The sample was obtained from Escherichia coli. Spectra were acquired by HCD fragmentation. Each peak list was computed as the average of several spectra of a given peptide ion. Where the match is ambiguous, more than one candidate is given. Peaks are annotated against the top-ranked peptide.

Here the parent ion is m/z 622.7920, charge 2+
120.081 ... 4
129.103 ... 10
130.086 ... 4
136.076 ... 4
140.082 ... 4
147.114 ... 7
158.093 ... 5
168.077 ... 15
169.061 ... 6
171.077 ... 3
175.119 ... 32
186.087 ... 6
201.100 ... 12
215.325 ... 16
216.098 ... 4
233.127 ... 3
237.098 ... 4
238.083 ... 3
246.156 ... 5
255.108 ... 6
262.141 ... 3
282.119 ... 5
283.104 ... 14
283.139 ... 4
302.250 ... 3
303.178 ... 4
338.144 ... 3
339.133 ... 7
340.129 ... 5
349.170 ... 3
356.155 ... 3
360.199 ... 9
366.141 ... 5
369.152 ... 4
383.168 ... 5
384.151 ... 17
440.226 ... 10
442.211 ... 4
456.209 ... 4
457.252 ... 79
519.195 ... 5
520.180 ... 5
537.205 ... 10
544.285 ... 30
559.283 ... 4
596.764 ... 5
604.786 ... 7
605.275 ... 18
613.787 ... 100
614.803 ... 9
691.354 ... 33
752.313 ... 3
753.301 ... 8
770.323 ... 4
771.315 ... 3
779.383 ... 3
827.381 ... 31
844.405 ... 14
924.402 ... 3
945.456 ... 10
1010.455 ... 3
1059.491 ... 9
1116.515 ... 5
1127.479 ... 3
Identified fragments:
175.119 → y1
303.178 → y2
360.199 → y3
457.252 → y4
544.285 → y5
691.354 → y6
844.405 → y7
945.456 → y8
1059.491 → y9
1116.515 → y10
186.087 → b2
440.226 → y4-NH3
827.381 → y7-NH3
168.077 → b2-H2O
169.061 → b2-NH3
282.119 → b3-H2O
283.104 → b3-NH3
383.168 → b4-H2O
384.151 → b4-NH3
537.205 → b5-NH3
770.323 → b7-H2O
771.315 → b7-NH3
924.402 → b9-H2O
158.093 → a2
613.787 → precursor-H2O++
216.098 → int NT
237.098 → int TH(+15.99)-H2O
255.108 → int TH(+15.99)
283.139 → int PGQ
369.152 → int NTH(+15.99)
120.081 → imm. F
First choice: QGNTH(+15.99)FSPGQR
ID confidence: 99%
Modified residues: oxidation on H5
Formula: C51H77N19O18
Backbone bonds with an ion: 10 of 10